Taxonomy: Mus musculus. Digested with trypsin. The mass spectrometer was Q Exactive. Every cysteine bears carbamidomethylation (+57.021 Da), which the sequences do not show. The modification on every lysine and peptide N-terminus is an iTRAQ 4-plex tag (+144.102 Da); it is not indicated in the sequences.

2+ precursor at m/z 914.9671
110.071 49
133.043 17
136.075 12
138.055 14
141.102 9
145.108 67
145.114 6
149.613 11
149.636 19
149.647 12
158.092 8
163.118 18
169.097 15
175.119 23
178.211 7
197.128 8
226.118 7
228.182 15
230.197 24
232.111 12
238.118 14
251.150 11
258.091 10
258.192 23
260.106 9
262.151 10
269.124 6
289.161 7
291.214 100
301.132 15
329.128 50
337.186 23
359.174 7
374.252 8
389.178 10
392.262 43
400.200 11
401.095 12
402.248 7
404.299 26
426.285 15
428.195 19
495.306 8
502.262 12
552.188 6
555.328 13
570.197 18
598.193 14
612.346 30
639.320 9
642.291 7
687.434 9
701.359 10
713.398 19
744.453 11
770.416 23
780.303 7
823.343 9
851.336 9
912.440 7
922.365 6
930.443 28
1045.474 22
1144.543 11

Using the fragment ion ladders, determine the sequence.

Precursor (2+) at m/z 914.9671: neutral mass 1827.920 Da.

y ladder, starting at 19.018 for water plus a proton, read from the C-terminus:
y1 291.214: +272.196 = K(+144.10)
y2 392.262: +101.048 = T
y3 555.328: +163.066 = Y
y4 612.346: +57.018 = G
y5 713.398: +101.052 = T
y6 770.416: +57.018 = G
y7 930.443: +160.027 = C(+57.02)
y8 1045.474: +115.031 = D
y9 1144.543: +99.069 = V
Remainder from the last y ion to MH+: 684.38 = a gap, left open

b ions, from the N-terminus, starting at a proton (1.007):
b1 258.192: +257.185 = L/I with the terminal +144.10
b3 426.285: +168.093 = possibly A + P (order not shown)

Given the precursor mass, the b ion at 426.285 and the y ion at 1144.543 break bonds that are 259.11 apart: possibly C(+57.02) + V, or M + Q (order not shown)

Combined: L[168.093 Da][259.11 Da]VDCGTGYTK. These steps give only the mass of each gap. Each L may be isoleucine.

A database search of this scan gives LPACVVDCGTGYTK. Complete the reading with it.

168.093: PA, 168.090 by calculation
259.11: C(+57.02)V, 259.099 by calculation
The whole peptide comes to 1827.910 Da, against 1827.920 measured.

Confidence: high
Annotated peaks: C(cam) immonium = 133.04, Y immonium = 136.08, tag ion = 145.11, a1 = 230.20, b1 = 258.19, y1 = 291.21, internal-PAC = 329.13, internal-CVV = 359.17, y2-H2O = 374.25, y2 = 392.26, b3 = 426.29, internal-PACV = 428.20, y3 = 555.33, y4 = 612.35, internal-PACVVD = 642.29, y5 = 713.40, y6 = 770.42, y7-H2O = 912.44, y7 = 930.44, y8 = 1045.47, y9 = 1144.54